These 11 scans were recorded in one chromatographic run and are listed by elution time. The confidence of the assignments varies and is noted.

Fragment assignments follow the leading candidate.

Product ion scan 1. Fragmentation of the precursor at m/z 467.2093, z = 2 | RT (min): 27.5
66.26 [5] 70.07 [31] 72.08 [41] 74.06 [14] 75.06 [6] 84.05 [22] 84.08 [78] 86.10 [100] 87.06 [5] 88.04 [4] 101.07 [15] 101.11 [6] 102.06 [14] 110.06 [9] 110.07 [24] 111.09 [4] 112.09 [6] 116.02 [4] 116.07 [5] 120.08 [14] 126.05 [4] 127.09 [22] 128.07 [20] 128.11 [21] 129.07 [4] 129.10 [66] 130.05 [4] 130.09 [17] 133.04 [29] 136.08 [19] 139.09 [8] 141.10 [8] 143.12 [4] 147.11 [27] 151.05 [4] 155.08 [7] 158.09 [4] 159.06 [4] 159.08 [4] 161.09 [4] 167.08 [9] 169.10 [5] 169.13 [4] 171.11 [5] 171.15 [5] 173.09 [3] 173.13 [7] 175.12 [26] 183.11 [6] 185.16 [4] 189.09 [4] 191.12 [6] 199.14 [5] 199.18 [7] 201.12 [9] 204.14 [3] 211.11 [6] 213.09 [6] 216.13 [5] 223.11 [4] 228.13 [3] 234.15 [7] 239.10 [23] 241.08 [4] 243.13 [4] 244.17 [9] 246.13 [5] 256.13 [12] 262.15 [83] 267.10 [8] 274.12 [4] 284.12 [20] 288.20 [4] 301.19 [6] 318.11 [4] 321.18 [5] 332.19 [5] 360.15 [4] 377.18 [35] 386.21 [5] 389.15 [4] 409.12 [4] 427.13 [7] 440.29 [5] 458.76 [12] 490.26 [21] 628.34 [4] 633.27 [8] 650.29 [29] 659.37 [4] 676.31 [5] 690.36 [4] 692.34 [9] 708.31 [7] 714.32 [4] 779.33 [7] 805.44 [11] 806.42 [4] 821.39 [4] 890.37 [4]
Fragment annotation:
y1	175.12
y2	262.15
y3	377.18
y4	490.26
y5	650.29
y6	779.33
b1	155.08
b2	284.12
y1-NH3	158.09
y3-NH3	360.15
y5-NH3	633.27
b2-NH3	267.10
b3-NH3	427.13
a1	127.09
a2	256.13
internal C[Carbamidomethyl]LD	389.15
imm(E-H2O)	84.05
imm(L/I)	86.10
imm(D)	88.04
imm(Q)	101.07
imm(E)	102.06
imm(R-NH3)	112.09
imm(C(cam))	133.04
Proposed peptide: [Delta:H(2)C(2)]-QEC[Carbamidomethyl]LDSR
Estimated probability: 90%
Error: +2.0 ppm
Cleavages seen: 6 of 6
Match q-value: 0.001
From protein: Proteasome subunit alpha type-1 (PSMA1, P25786)
Position in protein: 90-96
Taxon: Homo sapiens
Residues the ladder does not order: none

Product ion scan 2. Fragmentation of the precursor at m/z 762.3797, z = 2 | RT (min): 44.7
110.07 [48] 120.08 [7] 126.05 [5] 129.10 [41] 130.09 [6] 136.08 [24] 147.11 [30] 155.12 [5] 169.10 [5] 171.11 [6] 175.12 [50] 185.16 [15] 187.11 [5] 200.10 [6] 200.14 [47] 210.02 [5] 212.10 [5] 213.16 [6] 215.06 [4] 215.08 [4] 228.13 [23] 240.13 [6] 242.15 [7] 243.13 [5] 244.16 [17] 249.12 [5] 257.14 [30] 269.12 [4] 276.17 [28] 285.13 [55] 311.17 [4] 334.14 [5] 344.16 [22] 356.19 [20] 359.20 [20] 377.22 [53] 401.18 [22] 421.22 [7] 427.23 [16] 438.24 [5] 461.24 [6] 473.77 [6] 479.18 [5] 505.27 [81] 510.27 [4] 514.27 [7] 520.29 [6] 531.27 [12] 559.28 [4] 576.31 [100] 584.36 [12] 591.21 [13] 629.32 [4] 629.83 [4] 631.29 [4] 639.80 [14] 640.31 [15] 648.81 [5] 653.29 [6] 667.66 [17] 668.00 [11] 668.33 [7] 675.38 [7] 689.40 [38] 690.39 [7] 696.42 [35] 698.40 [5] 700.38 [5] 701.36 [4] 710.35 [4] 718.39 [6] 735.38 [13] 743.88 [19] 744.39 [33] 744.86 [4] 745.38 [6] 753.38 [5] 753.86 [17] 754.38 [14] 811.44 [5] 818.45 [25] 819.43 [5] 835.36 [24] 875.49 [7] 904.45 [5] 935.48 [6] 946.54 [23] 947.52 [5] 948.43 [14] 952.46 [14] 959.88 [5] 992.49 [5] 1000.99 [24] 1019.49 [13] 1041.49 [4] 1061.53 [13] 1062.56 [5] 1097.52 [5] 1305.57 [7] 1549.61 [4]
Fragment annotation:
y1	175.12
y2	276.17
y3	377.22
y4	505.27
y5	576.31
y6	689.40
y7	818.45
y8	946.54
y8++	473.77
y9	1097.52
y11++	648.81
b2	228.13
b3	356.19
b4	427.23
b7	835.36
b8	948.43
b9	1019.49
y3-H2O	359.20
y5-NH3	559.28
y11-H2O++	639.80
y11-NH3++	640.31
a2	200.14
p-H2O++	753.38
p-NH3++	753.86
internal QA	200.10
internal IQ	242.15
internal EL	243.13
Proposed peptide: NIQAC[Trioxidation]KELAQTTR
Estimated probability: 90%
Elemental formula: C60H106N20O24S
Error: +2.6 ppm
Cleavages seen: 11 of 12
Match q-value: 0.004
From protein: T-complex protein 1 subunit theta (CCT8, P50990)
Position in protein: 32-44
Taxon: Homo sapiens
Residues the ladder does not order: N1-I2

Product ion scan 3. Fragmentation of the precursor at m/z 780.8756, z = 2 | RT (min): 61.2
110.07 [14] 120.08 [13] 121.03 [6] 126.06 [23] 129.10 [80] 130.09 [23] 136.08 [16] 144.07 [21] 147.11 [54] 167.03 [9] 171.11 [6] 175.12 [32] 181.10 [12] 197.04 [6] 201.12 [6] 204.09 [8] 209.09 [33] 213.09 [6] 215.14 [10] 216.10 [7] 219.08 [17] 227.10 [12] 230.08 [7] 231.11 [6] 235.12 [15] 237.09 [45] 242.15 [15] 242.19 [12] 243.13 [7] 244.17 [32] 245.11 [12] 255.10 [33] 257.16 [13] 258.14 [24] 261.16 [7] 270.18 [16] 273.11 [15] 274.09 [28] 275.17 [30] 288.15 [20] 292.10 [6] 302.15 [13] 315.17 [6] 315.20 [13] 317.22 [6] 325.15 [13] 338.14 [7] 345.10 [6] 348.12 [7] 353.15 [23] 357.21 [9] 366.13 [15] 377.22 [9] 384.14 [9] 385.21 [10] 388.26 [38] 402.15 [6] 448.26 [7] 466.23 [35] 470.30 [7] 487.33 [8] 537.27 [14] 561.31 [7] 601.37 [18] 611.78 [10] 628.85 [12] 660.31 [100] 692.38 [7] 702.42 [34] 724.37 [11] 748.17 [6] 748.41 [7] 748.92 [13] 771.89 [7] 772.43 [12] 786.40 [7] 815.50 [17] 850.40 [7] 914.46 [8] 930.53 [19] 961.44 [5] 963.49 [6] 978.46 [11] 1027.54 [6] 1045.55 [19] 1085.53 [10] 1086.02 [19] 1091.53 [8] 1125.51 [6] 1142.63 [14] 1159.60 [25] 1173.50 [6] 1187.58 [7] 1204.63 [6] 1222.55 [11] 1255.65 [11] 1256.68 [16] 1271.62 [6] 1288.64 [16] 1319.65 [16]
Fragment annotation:
y1	147.11
y2	275.17
y3	388.26
y4	487.33
y5	601.37
y6	702.42
y7	815.50
y8	930.53
y9	1045.55
y10	1159.60
y11	1288.64
b2	273.11
b3	402.15
b10	1173.50
y1-H2O	129.10
y1-NH3	130.09
y2-H2O	257.16
y2-NH3	258.14
y4-NH3	470.30
y9-H2O	1027.54
y11-NH3	1271.62
b2-H2O	255.10
b3-H2O	384.14
a1	144.07
a2	245.11
internal TNV	315.17
internal NDD	345.10
Proposed peptide: [Acetyl]-ETENDDLTNVIQK
Estimated probability: 85%
Elemental formula: C64H105N17O28
Error: +3.3 ppm
Cleavages seen: 11 of 12
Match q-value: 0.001
From protein: Importin-7 (IPO7, O95373)
Position in protein: 552-564
Taxon: Homo sapiens
Residues the ladder does not order: E1-T2

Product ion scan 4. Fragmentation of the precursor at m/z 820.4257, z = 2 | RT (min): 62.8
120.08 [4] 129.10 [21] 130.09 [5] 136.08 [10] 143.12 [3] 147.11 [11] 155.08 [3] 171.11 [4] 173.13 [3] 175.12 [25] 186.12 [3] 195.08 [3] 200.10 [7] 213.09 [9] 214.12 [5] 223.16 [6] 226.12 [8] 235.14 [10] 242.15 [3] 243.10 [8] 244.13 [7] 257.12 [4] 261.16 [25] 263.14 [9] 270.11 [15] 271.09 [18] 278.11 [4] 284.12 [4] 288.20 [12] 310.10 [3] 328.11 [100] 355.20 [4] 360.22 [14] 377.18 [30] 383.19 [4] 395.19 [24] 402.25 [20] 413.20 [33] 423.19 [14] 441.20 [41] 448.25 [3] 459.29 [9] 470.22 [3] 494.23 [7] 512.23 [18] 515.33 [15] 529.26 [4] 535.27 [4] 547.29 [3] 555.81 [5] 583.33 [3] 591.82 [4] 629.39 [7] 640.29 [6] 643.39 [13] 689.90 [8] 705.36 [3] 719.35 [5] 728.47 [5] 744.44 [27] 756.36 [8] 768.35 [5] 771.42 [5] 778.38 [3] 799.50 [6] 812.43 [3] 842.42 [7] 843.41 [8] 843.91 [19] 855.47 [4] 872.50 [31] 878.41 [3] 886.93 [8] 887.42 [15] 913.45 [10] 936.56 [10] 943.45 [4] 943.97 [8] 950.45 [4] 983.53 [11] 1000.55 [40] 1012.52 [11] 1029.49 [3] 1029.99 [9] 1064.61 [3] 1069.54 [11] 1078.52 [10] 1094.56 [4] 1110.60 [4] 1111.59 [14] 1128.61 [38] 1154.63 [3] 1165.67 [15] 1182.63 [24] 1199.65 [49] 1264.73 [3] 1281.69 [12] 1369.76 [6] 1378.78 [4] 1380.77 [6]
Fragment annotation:
y1	175.12
y2	288.20
y3	402.25
y4	515.33
y5	643.39
y6	744.44
y7	872.50
y8	1000.55
y9	1128.61
y10	1199.65
y12	1369.76
b2	271.09
b3	328.11
b4	441.20
b5	512.23
b6	640.29
b7	768.35
y7-NH3	855.47
y8-NH3	983.53
y9-H2O	1110.60
y9-NH3	1111.59
y9-H2O++	555.81
y10-NH3	1182.63
y10-NH3++	591.82
b3-H2O	310.10
b4-H2O	423.19
b5-H2O	494.23
a2	243.10
a4	413.20
internal GL-CO	143.12
internal GL	171.11
internal AQ	200.10
internal QL	242.15
internal QQ	257.12
Proposed peptide: [Delta:H(2)C(2)]-EDGLAQQQTQLNLR
Estimated probability: 90%
Error: +2.6 ppm
Cleavages seen: 12 of 13
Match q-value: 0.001
From protein: Fatty acid synthase (FASN, P49327)
Position in protein: 2207-2220
Taxon: Homo sapiens
Residues the ladder does not order: E1-D2

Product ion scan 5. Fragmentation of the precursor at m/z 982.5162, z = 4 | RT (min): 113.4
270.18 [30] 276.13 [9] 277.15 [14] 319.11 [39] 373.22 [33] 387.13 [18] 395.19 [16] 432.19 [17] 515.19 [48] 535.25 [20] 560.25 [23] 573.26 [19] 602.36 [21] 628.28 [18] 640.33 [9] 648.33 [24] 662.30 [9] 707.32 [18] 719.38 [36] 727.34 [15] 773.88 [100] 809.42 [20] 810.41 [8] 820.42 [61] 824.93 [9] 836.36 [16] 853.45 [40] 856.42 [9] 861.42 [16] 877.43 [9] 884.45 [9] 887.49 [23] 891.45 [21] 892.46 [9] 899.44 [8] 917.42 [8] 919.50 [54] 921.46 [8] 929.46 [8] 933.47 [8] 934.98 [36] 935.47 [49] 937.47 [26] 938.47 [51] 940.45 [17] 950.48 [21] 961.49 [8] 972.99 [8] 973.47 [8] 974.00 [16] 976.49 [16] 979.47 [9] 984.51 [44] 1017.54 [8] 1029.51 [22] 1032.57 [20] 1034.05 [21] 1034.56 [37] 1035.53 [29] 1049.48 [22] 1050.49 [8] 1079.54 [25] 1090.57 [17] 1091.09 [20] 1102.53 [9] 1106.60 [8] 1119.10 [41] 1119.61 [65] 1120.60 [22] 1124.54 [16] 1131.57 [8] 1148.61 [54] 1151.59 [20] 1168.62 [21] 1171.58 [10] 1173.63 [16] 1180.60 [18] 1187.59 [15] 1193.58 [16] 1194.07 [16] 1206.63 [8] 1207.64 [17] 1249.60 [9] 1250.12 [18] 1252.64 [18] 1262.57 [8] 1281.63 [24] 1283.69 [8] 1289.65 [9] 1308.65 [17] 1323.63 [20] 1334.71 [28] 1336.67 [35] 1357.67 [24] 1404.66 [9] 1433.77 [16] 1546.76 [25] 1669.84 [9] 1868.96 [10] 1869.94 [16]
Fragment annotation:
y3	373.22
y5	602.36
y8	887.49
y9	1034.56
y11	1206.63
y12	1334.71
y13	1433.77
y15++	824.93
y16++	853.45
y17	1868.96
y17++	934.98
y18++	984.51
y19++	1034.05
y21++	1119.10
y22++	1168.62
b3	319.11
b4	432.19
b5	560.25
b6	707.32
b7	836.36
b9	1049.48
y9-NH3	1017.54
b8-H2O	917.42
internal VGL	270.18
internal AFG	276.13
internal PDVTQV	640.33
y21++ iso1	1119.61
y11 iso1	1207.64
Proposed peptide: SC[Carbamidomethyl]ALQFEVNPDVTQVGLVVYGSQVQTAFGLDTKPTR at M+2
Estimated probability: 80%
Competing matches: SC[Carbamidomethyl]ALQFEVNPDVTQ[Deamidated]VGLVVYGSQVQTAFGLDTKPTR at M+1, probability 15%
From protein: von Willebrand factor A domain-containing protein 2 (VWA2, Q5GFL6)
Position in protein: 556-591
Taxon: Homo sapiens

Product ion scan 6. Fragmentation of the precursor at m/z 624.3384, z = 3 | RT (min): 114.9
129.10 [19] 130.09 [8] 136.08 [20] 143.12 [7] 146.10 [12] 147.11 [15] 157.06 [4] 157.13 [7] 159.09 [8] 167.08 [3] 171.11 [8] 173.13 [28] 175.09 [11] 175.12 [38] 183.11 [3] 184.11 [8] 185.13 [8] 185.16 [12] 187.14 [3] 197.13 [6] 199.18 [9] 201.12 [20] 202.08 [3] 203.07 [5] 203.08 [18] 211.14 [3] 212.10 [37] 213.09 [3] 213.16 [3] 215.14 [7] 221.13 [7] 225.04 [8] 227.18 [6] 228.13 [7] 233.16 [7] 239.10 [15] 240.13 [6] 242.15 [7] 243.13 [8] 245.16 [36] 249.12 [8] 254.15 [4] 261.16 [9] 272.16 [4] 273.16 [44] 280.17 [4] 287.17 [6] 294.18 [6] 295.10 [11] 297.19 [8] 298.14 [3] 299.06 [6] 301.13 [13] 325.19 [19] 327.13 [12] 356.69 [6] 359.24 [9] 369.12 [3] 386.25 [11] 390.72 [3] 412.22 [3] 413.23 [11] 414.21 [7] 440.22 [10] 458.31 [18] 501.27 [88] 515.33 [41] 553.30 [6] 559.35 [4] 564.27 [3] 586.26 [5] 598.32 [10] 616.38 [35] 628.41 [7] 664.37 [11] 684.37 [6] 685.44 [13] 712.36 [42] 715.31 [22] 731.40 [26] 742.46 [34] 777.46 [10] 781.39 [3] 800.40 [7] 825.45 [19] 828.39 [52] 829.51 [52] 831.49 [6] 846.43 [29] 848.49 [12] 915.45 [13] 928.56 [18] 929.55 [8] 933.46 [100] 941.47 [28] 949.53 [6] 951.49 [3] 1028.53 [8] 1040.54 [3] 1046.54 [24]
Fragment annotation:
y1	175.12
y3	359.24
y4	458.31
y5	559.35
y6	616.38
y7	731.40
y8	846.43
y9	933.46
b2	273.16
b3	386.25
b4	501.27
b5	598.32
b6	712.36
b7	825.45
y9-H2O	915.45
y10-H2O	1028.53
a2	245.16
a6	684.37
internal TVA-H2O	254.15
internal TVA	272.16
internal PNI	325.19
internal DPN	327.13
internal LDPN	440.22
Proposed peptide: [Delta:H(2)C(2)]-VFLDPNILSDDGTVALR
Estimated probability: 90%
Error: +5.2 ppm
Cleavages seen: 14 of 16
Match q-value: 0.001
From protein: Prolyl endopeptidase (PREP, P48147)
Position in protein: 112-128
Taxon: Homo sapiens
Residues the ladder does not order: V1-F2, A15-L16

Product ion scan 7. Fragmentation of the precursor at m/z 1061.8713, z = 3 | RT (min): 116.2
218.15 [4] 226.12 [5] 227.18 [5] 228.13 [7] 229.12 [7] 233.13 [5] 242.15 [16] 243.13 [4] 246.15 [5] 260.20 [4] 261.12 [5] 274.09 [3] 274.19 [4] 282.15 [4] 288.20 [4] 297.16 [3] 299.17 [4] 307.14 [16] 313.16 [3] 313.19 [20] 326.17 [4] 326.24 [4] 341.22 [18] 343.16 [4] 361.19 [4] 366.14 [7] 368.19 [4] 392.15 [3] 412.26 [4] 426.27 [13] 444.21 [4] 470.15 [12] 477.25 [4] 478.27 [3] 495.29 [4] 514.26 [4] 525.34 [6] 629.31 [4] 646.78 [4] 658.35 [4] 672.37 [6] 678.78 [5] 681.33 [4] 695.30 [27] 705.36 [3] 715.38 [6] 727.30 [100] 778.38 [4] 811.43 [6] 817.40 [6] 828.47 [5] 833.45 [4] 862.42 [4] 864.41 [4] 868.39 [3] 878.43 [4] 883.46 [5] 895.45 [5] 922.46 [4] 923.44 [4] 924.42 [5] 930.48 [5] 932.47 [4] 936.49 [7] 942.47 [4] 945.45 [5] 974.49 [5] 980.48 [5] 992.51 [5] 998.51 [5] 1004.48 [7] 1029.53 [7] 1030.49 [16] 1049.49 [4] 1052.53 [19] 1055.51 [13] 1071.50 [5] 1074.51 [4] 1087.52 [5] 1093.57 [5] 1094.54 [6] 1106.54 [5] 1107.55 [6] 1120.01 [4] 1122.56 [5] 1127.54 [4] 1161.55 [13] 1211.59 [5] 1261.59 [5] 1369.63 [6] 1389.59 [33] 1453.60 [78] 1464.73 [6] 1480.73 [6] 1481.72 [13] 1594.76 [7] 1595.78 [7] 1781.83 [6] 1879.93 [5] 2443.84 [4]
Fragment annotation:
y2	307.14
y4	477.25
y7	868.39
y11++	678.78
y12	1453.60
y12++	727.30
b3	313.19
b4	426.27
b5	525.34
y11-CH4SO++	646.78
y12-CH4SO++	695.30
internal ILV	326.24
Proposed peptide: AQILVLTYPLIGNYGIPPDEM[Oxidation]DEFGLC[Carbamidomethyl]K at M+1
Estimated probability: 75%
Competing matches: AQILVLTYPLIGN[Deamidated]YGIPPDEM[Oxidation]DEFGLC[Carbamidomethyl]K, probability 10%
From protein: Multifunctional protein CAD (CAD, P27708)
Position in protein: 47-74
Taxon: Homo sapiens

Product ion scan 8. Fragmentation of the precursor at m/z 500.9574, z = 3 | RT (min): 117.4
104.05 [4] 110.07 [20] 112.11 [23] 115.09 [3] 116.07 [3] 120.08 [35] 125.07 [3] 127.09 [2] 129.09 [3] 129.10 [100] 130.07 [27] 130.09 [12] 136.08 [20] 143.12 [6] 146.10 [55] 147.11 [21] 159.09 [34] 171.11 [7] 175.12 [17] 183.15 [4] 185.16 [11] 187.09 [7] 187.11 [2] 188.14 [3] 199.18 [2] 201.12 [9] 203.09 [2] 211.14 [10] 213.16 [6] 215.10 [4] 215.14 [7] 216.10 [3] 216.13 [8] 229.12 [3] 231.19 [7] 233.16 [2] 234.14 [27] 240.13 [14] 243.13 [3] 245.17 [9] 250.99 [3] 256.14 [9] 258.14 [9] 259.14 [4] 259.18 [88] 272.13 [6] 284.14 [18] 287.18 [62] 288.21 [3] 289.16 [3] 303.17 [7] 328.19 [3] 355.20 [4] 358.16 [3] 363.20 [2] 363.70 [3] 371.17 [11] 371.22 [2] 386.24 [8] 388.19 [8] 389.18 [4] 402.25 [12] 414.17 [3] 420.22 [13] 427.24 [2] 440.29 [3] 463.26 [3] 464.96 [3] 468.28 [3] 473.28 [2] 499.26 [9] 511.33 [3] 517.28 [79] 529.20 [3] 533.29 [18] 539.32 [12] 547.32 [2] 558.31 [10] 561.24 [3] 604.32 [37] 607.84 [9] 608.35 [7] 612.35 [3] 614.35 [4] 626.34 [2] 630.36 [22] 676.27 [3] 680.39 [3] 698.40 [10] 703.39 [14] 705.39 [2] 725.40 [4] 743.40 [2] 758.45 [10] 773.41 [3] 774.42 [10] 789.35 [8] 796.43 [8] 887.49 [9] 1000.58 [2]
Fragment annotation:
y1	147.11
y2	234.14
y3	420.22
y4	517.28
y4++	259.14
y5	630.36
y6	758.45
y7	887.49
y8	1000.58
y9++	558.31
y10++	607.84
b2	287.18
b3	386.24
b5	614.35
b6	743.40
y1-H2O	129.10
y1-NH3	130.09
y2-H2O	216.13
y4-H2O	499.26
y5-H2O	612.35
y6-NH3++	371.22
b7-H2O++	427.24
a1	112.11
a2	259.18
internal LP-CO	183.15
internal VD-CO	187.11
internal DI-CO	201.12
internal LP	211.14
internal VD	215.10
internal IE-CO	215.14
internal DI	229.12
internal EK-H2O	240.13
internal IE	243.13
internal PW-CO	256.14
internal EK	258.14
internal PW	284.14
internal VDI	328.19
internal DIE	358.16
internal PWS	371.17
internal EKLP	468.28
imm(F)	120.08
imm(W)	159.09
Proposed peptide: [Delta:H(2)C(2)]-IFVDIEKLPWSK
Estimated probability: 85%
Error: +7.7 ppm
Cleavages seen: 10 of 11
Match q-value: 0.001
From protein: Glycogen phosphorylase, liver form (PYGL, P06737)
Position in protein: 353-364
Taxon: Homo sapiens
Residues the ladder does not order: I1-F2

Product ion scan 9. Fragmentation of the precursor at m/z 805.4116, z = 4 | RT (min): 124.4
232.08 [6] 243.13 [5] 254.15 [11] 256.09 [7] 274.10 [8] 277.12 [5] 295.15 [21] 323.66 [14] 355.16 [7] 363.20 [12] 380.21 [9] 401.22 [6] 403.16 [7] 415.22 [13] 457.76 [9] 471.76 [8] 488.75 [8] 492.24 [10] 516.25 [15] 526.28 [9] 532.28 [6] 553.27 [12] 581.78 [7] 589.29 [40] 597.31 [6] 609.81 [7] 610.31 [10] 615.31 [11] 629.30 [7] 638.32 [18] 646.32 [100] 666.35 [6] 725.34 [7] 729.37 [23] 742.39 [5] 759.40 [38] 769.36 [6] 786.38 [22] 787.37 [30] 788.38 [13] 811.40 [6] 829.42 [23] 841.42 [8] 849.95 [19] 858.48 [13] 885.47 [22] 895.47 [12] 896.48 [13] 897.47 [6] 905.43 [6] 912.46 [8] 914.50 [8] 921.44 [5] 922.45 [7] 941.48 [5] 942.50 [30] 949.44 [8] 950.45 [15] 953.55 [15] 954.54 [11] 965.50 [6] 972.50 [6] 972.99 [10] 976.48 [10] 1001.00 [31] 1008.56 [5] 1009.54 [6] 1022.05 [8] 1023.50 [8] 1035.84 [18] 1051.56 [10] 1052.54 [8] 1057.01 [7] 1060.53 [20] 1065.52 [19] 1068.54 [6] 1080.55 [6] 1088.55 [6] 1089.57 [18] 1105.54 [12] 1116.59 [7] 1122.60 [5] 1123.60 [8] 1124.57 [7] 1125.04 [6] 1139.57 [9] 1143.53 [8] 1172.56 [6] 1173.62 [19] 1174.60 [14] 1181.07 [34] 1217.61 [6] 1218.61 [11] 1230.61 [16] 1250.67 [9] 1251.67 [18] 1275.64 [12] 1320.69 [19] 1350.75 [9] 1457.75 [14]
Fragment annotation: -
Proposed peptide: none found

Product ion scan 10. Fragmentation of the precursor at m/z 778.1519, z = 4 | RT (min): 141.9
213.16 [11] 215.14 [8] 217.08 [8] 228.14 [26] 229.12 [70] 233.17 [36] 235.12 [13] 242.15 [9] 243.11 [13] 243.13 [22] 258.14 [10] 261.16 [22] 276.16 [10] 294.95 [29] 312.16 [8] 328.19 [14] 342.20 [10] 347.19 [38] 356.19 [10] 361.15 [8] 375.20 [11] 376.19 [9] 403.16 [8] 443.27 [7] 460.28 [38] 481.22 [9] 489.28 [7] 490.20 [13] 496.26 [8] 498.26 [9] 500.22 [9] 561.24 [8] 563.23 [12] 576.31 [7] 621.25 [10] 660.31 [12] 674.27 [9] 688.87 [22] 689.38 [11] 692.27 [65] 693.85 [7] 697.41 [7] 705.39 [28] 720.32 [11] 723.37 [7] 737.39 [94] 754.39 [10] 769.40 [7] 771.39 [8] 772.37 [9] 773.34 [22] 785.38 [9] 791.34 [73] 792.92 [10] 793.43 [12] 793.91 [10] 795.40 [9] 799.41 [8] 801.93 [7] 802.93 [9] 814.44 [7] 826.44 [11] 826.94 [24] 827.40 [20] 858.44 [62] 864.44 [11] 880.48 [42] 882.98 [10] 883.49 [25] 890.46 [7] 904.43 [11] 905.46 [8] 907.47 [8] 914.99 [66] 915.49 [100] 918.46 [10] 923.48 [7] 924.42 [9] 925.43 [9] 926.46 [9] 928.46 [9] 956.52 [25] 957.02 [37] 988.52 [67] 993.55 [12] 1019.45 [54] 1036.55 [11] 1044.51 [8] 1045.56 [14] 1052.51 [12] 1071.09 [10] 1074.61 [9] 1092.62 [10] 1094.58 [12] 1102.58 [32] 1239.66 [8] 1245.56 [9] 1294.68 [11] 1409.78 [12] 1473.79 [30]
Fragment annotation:
y2	276.16
y3	347.19
y4	460.28
y8	880.48
y9	993.55
y10	1092.62
y11	1239.66
y12++	688.87
y13	1473.79
y13++	737.39
y15++	858.44
y16++	914.99
y17++	988.52
y19++	1102.58
b5	563.23
b6	692.27
b7	791.34
b8	904.43
b9	1019.45
y2-H2O	258.14
y6-NH3	689.38
y10-H2O	1074.61
y13-CH4SO	1409.78
y13-CH4SO++	705.39
y14-NH3++	792.92
y15-CH4SO++	826.44
y16-CH4SO++	882.98
y17-CH4SO++	956.52
y18-NH3++	1036.55
b6-H2O	674.27
b7-H2O	773.34
internal VL	213.16
internal LE-CO	215.14
internal LN	228.14
internal EV	229.12
internal LF-CO	233.17
internal PH	235.12
internal NQ	243.11
internal LE	243.13
internal LF	261.16
internal VLD	328.19
internal LEV	342.20
internal LNQ	356.19
internal SC[Carbamidomethyl]L	361.15
internal FLN	375.20
internal C[Carbamidomethyl]LE	403.16
internal PHM[Oxidation]V	481.22
internal SC[Carbamidomethyl]LE	490.20
y14-NH3++ iso1	793.43
y15-CH4SO++ iso1	826.94
y16-CH4SO++ iso1	883.49
y16++ iso1	915.49
y17-CH4SO++ iso1	957.02
Proposed peptide: MASC[Carbamidomethyl]LEVLDLFLNQPHM[Oxidation]VLSSFVLAEK at M+2
Estimated probability: 99%
Elemental formula: C139H223N33O41S3
Cleavages seen: 17 of 26
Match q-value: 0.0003
From protein: Fatty acid synthase (FASN, P49327)
Position in protein: 2088-2114
Taxon: Homo sapiens
Residues the ladder does not order: M1-L5, N13-Q14, S20-V23, E26-K27

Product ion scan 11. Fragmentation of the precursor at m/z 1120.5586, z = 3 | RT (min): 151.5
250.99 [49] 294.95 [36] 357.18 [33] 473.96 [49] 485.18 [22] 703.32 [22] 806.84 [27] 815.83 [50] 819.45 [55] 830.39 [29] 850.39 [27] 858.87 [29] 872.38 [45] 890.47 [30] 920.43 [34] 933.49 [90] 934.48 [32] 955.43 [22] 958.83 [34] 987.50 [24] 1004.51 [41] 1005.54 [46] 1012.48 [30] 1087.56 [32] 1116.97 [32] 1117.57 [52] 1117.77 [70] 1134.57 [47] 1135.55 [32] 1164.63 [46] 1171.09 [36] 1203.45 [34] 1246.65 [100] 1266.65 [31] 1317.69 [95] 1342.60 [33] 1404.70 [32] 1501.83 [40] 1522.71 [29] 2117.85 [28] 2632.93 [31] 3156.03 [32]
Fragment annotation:
y6	819.45
y7	933.49
y10	1246.65
y11	1317.69
y13	1501.83
b12	1203.45
b17++	815.83
b18++	872.38
y8-NH3	987.50
b17-H2O++	806.84
b20-H2O++	955.43
b21-NH3++	1012.48
Proposed peptide: C[Carbamidomethyl]TDNHTGTSASAPMAAGIIALALEANPFLTWR at M+2
Estimated probability: 90%
Elemental formula: C146H229N41O46S2
Cleavages seen: 8 of 31
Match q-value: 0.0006
From protein: Proprotein convertase subtilisin/kexin type 5 (PCSK5, Q92824)
Position in protein: 378-409
Taxon: Homo sapiens
Residues the ladder does not order: C1-A12, P13-G17, A20-L21, L23-A25, P27-R32

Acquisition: The sample was sourced from Homo sapiens. Ultracentrifugation and iodixanol gradient isolation, RIPA lysis, SDS-PAGE gel run-in, in-gel trypsin digestion, C18 nanoLC 180 min gradient, Q Exactive Plus data-dependent MS/MS. Enzymatic digestion was performed using trypsin. The instrument in this experiment was Q Exactive Plus; ions were fragmented by HCD.